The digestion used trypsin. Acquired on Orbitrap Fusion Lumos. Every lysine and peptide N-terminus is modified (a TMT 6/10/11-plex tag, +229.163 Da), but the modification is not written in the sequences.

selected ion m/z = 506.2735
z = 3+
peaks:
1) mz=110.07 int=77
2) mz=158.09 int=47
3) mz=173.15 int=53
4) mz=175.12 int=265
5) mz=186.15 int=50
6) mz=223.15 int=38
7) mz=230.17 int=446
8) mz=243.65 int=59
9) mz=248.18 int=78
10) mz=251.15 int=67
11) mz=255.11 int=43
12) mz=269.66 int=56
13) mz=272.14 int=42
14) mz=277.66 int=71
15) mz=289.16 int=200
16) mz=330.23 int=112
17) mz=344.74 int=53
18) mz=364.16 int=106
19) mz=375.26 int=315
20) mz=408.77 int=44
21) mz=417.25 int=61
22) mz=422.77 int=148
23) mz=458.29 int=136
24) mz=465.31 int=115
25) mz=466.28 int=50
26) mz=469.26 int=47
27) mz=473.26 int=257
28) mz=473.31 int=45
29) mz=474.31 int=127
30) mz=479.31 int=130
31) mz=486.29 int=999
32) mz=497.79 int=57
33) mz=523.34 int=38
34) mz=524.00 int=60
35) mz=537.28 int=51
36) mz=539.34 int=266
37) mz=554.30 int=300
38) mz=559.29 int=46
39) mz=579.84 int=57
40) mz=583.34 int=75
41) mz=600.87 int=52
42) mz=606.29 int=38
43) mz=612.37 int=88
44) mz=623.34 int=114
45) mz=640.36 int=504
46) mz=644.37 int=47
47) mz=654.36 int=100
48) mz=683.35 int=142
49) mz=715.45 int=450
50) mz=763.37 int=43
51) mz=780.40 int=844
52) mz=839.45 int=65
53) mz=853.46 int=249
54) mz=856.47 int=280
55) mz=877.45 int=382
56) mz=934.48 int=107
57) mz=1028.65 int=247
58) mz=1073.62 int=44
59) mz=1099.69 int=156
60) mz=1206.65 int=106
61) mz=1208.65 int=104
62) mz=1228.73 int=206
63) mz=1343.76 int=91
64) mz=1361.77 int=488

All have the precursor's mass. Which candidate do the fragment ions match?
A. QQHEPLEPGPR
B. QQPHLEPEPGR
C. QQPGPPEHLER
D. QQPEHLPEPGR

Answer C: QQPGPPEHLER.

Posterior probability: 99%
Explained peaks: b2 (486.29), y6 (780.40), b4 (640.36), whole tag (230.17), y7 (877.45), y4 (554.30), y1 (175.12), y5 (683.35), a2 (458.29), b4-NH3 (623.34), a1 (330.23), y8 (934.48), internal PEH (364.16), a4 (612.37), imm(H) (110.07), b3 (583.34), y4++ (277.66), internal HL (251.15), y3 (417.25), y4-NH3 (537.28), b2-NH3 (469.26), y1-NH3 (158.09), y6-NH3 (763.37), internal PEHLE (606.29), internal HL-CO (223.15)